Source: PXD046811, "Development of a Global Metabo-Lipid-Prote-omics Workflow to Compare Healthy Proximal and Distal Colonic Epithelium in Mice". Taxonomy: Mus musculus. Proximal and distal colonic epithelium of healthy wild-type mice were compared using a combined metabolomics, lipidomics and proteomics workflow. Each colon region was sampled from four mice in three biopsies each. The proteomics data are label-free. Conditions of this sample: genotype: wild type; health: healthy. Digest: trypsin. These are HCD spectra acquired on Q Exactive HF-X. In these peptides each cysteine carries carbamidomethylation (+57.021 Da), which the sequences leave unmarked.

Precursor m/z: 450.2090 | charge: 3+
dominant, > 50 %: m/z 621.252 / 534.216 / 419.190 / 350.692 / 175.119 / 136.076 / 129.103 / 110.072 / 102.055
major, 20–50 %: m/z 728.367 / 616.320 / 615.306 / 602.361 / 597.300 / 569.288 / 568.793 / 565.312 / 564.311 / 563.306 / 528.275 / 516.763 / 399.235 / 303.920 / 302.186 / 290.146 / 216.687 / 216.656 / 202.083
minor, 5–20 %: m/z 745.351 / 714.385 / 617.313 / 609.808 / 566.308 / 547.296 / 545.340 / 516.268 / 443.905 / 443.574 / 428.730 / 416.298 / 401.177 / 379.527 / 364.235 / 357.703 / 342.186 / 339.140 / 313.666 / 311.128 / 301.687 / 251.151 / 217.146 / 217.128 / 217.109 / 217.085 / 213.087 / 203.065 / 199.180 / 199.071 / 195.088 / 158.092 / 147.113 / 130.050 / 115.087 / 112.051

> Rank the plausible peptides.
IIHGSGYSDEDR, almost certain

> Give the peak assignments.
102.055 [imm. E]; 110.072 [imm. H]; 136.076 [imm. Y]; 158.092 [y1-NH3]; 175.119 [y1]; 199.180 [a2]; 202.083 [internal GSG]; 290.146 [y2]; 311.128 [y5++]; 339.140 [internal HGSG]; 364.235 [b3]; 401.177 [y3-H2O]; 419.190 [y3]; 534.216 [y4]; 547.296 [b6-H2O]; 565.312 [b6]; 621.252 [y5]; 728.367 [b7]

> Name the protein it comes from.
Guanine nucleotide-binding protein subunit alpha-14 (Gna14, P30677), residues 57 to 68.

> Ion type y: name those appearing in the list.
y1, y2, y3, y4 and y5.